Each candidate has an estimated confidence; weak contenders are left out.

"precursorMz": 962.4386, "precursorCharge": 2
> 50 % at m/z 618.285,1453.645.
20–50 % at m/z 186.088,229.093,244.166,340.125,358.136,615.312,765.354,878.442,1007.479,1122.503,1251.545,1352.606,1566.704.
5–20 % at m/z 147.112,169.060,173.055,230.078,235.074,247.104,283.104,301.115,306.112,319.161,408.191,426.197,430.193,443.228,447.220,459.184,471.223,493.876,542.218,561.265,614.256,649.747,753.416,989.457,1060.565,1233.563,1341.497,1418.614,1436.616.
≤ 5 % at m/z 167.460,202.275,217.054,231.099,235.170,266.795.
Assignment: GDGQITTEDELFGNQGDK
Estimated confidence: very likely
Alternative assignments: none found
Modifications: none | Explained intensity: 73% | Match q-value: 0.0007 | Source protein: EF-hand domain-containing protein (B9G79_05675, A0A1Z3N6J7) | Species: Bdellovibrio bacteriovorus | Observed mass: 1922.863 Da | Peptide ends: one end was not made by the enzyme
Fragment assignments:
147.112	y1
173.055	b2
186.088	int(GQ)
230.078	b3
231.099	int(TE)
301.115	int(DGQ)
319.161	y3
340.125	b4-H2O
358.136	b4
430.193	y4-NH3
443.228	a5
447.220	y4
471.223	b5
561.265	y5
618.285	y6
765.354	y7
878.442	y8
989.457	y9-H2O
1007.479	y9
1122.503	y10
1251.545	y11
1352.606	y12
1436.616	y13-NH3
1453.645	y13
1566.704	y14

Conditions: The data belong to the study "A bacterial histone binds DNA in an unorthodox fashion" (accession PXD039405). Peptides were generated by digestion with trypsin. Dissociation method: HCD.